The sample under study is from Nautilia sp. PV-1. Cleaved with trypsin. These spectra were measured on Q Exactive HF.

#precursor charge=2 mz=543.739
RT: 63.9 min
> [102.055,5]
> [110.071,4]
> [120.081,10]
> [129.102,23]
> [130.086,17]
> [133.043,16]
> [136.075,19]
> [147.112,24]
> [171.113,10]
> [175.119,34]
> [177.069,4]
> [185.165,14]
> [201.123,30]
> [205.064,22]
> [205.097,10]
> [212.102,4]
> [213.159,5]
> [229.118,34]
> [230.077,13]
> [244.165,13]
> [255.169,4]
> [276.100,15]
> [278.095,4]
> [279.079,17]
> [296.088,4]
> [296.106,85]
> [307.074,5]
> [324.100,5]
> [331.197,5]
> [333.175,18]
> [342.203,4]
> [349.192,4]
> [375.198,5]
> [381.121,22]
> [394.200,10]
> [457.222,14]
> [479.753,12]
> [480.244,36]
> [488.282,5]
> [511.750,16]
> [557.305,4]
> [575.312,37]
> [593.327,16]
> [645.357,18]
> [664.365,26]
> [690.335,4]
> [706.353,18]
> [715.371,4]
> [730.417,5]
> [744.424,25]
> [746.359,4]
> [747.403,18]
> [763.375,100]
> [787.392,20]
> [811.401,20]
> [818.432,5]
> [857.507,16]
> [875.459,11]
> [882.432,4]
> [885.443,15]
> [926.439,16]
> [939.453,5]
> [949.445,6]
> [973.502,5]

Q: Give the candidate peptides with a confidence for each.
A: C(cam)YGMSLAER
Match confidence: secure, 99%
Other candidates: -

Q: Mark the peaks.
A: {"y7+": 763.38, "a2+": 296.11, "y5+": 575.31, "y1+": 175.12, "b3+": 381.12, "immonium Y": 136.08, "y6+": 706.35, "a1+": 133.04, "y8+": 926.44, "immonium E": 102.06, "b2+": 324.10, "y3+": 375.20, "y4+": 488.28, "y5-H2O+": 557.31}
Looks chimeric with: M(ox)GAM(ox)ALFGEK [z=2] - y1+ 147.11, b2+ 205.06, b3+ 276.10, y3+ 333.18, y4+ 480.24, y5+ 593.33, y6+ 664.37, y7+ 811.40, y8+ 882.43, y9+ 939.45